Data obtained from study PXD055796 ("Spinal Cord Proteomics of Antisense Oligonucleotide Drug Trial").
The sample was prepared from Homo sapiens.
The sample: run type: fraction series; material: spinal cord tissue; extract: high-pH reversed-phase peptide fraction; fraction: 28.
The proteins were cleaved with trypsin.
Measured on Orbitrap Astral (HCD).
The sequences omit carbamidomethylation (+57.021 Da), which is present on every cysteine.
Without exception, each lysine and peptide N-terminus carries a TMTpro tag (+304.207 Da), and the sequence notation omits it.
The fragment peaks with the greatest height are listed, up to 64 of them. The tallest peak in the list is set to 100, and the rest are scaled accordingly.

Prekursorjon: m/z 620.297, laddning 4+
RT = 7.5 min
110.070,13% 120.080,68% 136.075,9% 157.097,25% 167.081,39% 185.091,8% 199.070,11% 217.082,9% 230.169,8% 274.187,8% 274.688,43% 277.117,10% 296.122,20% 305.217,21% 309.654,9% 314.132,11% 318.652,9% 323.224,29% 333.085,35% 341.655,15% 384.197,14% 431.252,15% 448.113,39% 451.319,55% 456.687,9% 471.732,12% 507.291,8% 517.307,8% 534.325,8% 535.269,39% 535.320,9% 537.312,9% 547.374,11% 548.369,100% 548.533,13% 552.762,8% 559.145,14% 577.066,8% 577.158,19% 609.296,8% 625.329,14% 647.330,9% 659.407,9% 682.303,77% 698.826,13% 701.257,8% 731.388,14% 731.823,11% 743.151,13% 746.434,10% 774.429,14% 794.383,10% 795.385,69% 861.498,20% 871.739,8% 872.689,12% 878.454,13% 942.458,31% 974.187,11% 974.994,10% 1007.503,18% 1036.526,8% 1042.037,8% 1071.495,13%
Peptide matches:
1. DDM(+15.99)IFEDCGDVPSEPK (confidence 0.99)
Calculated mass: 2477.1587 Da
Matched intensity: 65%
Backbone bonds with an ion: 8 of 15
Protein match: Sodium/potassium-transporting ATPase subunit beta-1 (ATP1B1, P05026)
Protein positions: 119-134
Precursor neutral mass: 2477.159 Da
Residues the ladder does not order: D1-D2, D7-V11, P12-E14
Labelled peaks:
110.070,13% [unassigned] 120.080,68% [immonium F] 136.075,9% [unassigned] 157.097,25% [int. PS-CO] 167.081,39% [int. PS-H2O] 185.091,8% [int. PS] 199.070,11% [int. SE-H2O] 217.082,9% [int. SE] 230.169,8% [unassigned] 274.187,8% [unassigned] 274.688,43% [y2 2+] 277.117,10% [int. FE] 296.122,20% [int. PSE-H2O] 305.217,21% [unassigned] 309.654,9% [unassigned] 314.132,11% [int. PSE] 318.652,9% [unassigned] 323.224,29% [unassigned] 333.085,35% [int. DCG] 341.655,15% [unassigned] 384.197,14% [unassigned] 431.252,15% [y5 2+] 448.113,39% [int. DCGD] 451.319,55% [y1] 456.687,9% [unassigned] 471.732,12% [unassigned] 507.291,8% [unassigned] 517.307,8% [unassigned] 534.325,8% [unassigned] 535.269,39% [b2] 535.320,9% [unassigned] 537.312,9% [unassigned] 547.374,11% [unassigned] 548.369,100% [y2] 548.533,13% [unassigned] 552.762,8% [unassigned] 559.145,14% [unassigned] 577.066,8% [unassigned] 577.158,19% [unassigned] 609.296,8% [unassigned] 625.329,14% [unassigned] 647.330,9% [unassigned] 659.407,9% [y3-H2O] 682.303,77% [b3] 698.826,13% [unassigned] 701.257,8% [unassigned] 731.388,14% [b4-CH4SO] 731.823,11% [unassigned] 743.151,13% [unassigned] 746.434,10% [y4-H2O] 774.429,14% [unassigned] 794.383,10% [unassigned] 795.385,69% [b4] 861.498,20% [y5] 871.739,8% [unassigned] 872.689,12% [unassigned] 878.454,13% [b5-CH4SO] 942.458,31% [b5] 974.187,11% [unassigned] 974.994,10% [unassigned] 1007.503,18% [b6-CH4SO] 1036.526,8% [unassigned] 1042.037,8% [unassigned] 1071.495,13% [b6]